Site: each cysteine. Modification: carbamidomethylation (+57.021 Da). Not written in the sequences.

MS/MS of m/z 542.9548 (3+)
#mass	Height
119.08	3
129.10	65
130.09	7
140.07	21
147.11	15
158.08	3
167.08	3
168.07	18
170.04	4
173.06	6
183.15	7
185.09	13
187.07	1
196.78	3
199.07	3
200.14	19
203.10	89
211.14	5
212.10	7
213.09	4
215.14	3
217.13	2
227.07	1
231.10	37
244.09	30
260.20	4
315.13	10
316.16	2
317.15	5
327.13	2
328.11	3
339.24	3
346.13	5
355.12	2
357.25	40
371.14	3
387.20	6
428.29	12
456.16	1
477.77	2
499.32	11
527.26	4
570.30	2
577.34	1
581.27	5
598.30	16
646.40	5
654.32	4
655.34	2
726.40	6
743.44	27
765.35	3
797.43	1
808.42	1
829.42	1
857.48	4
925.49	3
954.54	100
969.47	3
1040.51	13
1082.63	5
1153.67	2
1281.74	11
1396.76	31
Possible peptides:
#1 TEDGAAKPNPFAAPLK	confident
Formula: C73H115N19O23; Monoisotopic mass: 1625.8413 Da; Explained intensity: 81%; Bonds covered: 13 of 15; Protein: Nucleoporin Nup159/Nup146 N-terminal domain-containing protein (SMACR_04904, A0A8S8ZPS7); Residues: 769-784; Neutral mass: 1625.843 Da; Stretches of unproven order: T1-E2, G4-A5
Labelled peaks: 129.10: y1-H2O; 130.09: y1-NH3; 147.11: y1; 173.06: int. DG; 183.15: int. PL-CO; 200.14: int. AK; 203.10: a2; 211.14: int. PL; 212.10: int. PN; 213.09: b2-H2O; 231.10: b2; 244.09: int. DGA; 260.20: y2; 315.13: int. DGAA; 316.16: int. PFA; 328.11: b3-H2O; 339.24: y3-H2O; 346.13: b3; 357.25: y3; 387.20: int. PFAA; 428.29: y4; 477.77: y9 2+; 499.32: y5; 527.26: int. PNPFA; 577.34: y11 2+; 598.30: int. PNPFAA; 646.40: y6; 743.44: y7; 857.48: y8; 954.54: y9; 1082.63: y10; 1153.67: y11; 1281.74: y13; 1396.76: y14

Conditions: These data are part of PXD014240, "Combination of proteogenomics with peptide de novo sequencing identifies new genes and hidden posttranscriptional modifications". Sample source (organism): Sordaria macrospora. Recorded for this sample: strain: R19027 (wild type); genotype: wild type; genome: PRJNA391581; material: mycelium; time: 7 days; medium: BMM liquid medium; method: trypsin digestion, pH 8. The protease used was trypsin.